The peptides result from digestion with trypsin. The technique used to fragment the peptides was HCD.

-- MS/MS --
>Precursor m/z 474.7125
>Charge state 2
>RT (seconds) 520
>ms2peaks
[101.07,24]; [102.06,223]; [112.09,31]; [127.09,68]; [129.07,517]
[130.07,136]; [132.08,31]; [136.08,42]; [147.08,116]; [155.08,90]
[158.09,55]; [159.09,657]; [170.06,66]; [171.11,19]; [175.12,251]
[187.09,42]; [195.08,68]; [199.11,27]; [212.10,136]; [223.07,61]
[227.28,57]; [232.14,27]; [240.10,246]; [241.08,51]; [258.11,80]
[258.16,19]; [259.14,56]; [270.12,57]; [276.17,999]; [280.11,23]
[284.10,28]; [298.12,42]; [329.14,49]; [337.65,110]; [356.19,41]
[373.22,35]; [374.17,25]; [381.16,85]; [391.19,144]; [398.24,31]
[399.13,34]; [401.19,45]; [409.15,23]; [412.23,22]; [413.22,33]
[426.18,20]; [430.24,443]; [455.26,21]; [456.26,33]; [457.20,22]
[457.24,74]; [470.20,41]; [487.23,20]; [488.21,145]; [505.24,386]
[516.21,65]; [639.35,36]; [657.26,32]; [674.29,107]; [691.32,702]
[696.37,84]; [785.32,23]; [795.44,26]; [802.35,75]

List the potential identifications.
EQWNDTR
Probability: 0.99

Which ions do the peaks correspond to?
276.17: y2 | 691.32: y5 | 159.09: imm(W) | 505.24: y4 | 175.12: y1 | 240.10: b2-H2O | 102.06: a1 | 488.21: y4-NH3 | 391.19: y3 | 337.65: y5-NH3^2 | 674.29: y5-NH3 | 258.11: b2 | 802.35: y6-NH3 | 259.14: y2-NH3 | 158.09: y1-NH3 | 241.08: b2-NH3 | 401.19: y6-H2O^2 | 112.09: imm(R-NH3) | 374.17: y3-NH3 | 101.07: imm(Q) | 487.23: y4-H2O | 426.18: b3-H2O | 258.16: y2-H2O

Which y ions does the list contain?
y1, y2, y3, y4 and y5.